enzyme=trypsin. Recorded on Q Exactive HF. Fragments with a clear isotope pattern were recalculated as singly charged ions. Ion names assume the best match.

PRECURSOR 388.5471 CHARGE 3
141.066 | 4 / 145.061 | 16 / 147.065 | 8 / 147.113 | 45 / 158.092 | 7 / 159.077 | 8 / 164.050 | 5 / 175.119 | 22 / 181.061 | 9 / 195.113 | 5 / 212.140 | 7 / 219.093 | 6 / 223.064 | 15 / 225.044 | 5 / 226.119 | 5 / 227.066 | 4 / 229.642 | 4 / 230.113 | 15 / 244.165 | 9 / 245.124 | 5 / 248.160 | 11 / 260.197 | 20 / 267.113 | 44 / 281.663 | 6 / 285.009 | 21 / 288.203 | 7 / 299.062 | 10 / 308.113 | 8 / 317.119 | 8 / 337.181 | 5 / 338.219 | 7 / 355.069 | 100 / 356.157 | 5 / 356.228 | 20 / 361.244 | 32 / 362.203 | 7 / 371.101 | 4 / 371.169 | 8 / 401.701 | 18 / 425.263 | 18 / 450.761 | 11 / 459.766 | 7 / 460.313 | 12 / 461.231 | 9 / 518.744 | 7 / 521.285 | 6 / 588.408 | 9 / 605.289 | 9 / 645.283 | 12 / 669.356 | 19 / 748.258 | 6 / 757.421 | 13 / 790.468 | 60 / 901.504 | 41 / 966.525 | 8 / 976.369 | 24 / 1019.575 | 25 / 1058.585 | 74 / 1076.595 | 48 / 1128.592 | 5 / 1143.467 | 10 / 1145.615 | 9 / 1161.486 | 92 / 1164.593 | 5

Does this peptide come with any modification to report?
No modification to report.

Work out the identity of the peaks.
147.113 y1 +K
260.197 y2 +L
361.244 y3 +T
460.313 y4 +V
588.408 y5 +K
790.468 y7 +SD
459.766 y8^2 +Q
1019.575 y9 +T
1076.595 y10 +G
145.061 b2 +SG
901.504 y8-NH3
450.761 y8-H2O^2
1058.585 y10-H2O
356.157 b4-H2O

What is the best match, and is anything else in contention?
SGTQSDKVTLK
ID confidence: 99%

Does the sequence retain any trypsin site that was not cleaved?
1, namely after K7.

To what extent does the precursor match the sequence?
The error is +0.1 ppm relative to the theoretical m/z of 388.5471.

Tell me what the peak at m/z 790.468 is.
The peak at m/z 790.468 belongs to y7, i.e. the last 7 residues (SDKVTLK), charge 1+.